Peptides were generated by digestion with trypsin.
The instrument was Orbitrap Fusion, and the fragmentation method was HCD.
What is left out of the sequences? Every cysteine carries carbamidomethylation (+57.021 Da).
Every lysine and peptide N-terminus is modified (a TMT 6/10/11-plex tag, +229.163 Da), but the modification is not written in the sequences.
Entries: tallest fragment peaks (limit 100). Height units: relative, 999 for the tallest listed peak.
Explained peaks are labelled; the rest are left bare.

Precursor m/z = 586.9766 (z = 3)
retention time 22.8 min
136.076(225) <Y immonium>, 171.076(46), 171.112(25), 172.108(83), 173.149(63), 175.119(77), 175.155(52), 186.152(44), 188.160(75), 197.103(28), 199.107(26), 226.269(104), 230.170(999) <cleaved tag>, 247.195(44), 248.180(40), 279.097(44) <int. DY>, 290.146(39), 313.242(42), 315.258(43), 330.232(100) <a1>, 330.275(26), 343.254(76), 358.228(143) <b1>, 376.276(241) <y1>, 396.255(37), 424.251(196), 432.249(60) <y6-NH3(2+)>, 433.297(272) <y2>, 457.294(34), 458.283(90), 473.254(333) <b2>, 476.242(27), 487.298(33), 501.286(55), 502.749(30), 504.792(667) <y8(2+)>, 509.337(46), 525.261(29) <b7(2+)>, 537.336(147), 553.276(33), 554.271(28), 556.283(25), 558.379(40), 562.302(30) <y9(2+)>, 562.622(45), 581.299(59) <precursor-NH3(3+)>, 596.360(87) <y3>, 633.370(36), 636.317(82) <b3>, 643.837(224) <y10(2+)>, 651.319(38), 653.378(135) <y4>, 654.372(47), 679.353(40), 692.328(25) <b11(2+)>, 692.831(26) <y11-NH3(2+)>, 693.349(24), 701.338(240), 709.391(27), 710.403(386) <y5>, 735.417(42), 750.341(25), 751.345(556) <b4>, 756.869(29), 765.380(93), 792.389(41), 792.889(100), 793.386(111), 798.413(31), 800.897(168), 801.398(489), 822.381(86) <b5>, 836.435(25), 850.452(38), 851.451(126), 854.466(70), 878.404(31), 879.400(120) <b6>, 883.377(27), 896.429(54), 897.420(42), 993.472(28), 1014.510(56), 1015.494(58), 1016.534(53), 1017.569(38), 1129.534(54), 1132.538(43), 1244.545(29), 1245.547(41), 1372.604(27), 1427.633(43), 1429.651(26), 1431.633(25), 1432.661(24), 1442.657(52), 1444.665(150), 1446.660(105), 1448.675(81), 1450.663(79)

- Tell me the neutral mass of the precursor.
  1757.908 Da, where the mass equals 3 times (m/z − 1.00728).

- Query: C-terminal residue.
  Lysine (K).

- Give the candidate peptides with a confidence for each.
  QDYDAGR[+14.0157]GGYGK - 0.90

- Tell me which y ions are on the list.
  y1, y2, y3, y4, y5, y8, y9 and y10.

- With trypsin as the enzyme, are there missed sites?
  Zero.